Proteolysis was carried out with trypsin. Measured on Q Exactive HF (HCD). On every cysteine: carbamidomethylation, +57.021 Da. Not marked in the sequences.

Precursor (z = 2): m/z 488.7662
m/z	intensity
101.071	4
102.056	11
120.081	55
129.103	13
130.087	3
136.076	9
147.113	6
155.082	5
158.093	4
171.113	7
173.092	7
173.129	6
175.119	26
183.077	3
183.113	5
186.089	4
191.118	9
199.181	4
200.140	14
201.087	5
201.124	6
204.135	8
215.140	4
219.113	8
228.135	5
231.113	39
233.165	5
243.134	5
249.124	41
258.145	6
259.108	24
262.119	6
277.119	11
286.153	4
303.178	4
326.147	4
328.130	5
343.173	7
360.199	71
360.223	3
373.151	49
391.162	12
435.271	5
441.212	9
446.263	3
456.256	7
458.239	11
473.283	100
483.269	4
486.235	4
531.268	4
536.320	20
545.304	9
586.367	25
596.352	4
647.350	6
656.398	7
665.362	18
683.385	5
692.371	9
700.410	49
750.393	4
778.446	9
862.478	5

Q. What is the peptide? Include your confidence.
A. EFNILGQR
Match confidence: 99%

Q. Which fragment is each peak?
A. 101.071 is Imm-Q, 102.056 is a1, 120.081 is Imm-F, 158.093 is y1-17, 171.113 is internal LG, 175.119 is y1, 186.089 is internal GQ, 200.140 is internal NI-28, 228.135 is internal NI, 249.124 is a2, 259.108 is b2-18, 262.119 is internal FN, 277.119 is b2, 286.153 is y2-17, 303.178 is y2, 343.173 is y3-17, 360.199 is y3, 373.151 is b3-18, 391.162 is b3, 456.256 is y4-17, 473.283 is y4, 486.235 is b4-18, 586.367 is y5, 683.385 is y6-17, 700.410 is y6

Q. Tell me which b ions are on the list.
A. b2 and b3.